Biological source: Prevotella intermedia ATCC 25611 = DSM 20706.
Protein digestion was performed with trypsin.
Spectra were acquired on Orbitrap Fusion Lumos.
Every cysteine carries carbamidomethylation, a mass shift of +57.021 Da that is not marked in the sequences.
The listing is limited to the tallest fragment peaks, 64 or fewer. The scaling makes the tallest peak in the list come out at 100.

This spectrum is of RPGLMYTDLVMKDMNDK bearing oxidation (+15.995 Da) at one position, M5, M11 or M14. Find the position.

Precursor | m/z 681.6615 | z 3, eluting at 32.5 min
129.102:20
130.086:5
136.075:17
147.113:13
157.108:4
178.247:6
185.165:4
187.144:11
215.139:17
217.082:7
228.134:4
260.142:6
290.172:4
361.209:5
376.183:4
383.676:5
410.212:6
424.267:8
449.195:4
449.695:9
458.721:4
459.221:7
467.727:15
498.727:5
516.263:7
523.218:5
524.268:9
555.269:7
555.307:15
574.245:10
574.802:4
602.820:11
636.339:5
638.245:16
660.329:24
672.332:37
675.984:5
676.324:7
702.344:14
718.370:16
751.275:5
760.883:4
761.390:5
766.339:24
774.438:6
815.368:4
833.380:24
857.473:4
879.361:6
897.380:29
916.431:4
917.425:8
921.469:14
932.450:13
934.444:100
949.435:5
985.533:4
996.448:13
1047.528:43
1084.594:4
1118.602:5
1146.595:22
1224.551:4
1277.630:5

The modification sits at M14, so the peptide is RPGLMYTDLVMKDM(ox)NDK. With the modification on M14 there is a fit to y5 at 638.245, y6 at 766.339 and b11 at 1277.630; with it on M11 there is not. Compatible with y7 at 897.380, b8 at 934.444 and b9 at 1047.528: M14. Not compatible: M5.

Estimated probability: 99%
Annotation:
129.102 → y1-H2O
130.086 → y1-NH3
136.075 → Y immonium
147.113 → y1
217.082 → TD internal
260.142 → MK internal
376.183 → y3
383.676 → y6(2+)
410.212 → b7(2+)
424.267 → b4
449.195 → y7(2+)
458.721 → b8-H2O(2+)
459.221 → y4-CH4SO
467.727 → b8(2+)
498.727 → y8(2+)
523.218 → y4
524.268 → b9(2+)
555.269 → y9(2+)
555.307 → b5
574.245 → y5-CH4SO
638.245 → y5
660.329 → precursor-CH4SO(3+)
675.984 → precursor-NH3(3+)
676.324 → precursor-NH3(3+) isotope
702.344 → y6-CH4SO
718.370 → b6
760.883 → b13(2+)
761.390 → b13(2+) isotope
766.339 → y6
833.380 → y7-CH4SO
879.361 → y7-H2O
897.380 → y7
916.431 → b8-H2O
917.425 → b8-NH3
932.450 → y8-CH4SO
934.444 → b8
996.448 → y8
1047.528 → b9
1118.602 → a10
1146.595 → b10
1224.551 → y10
1277.630 → b11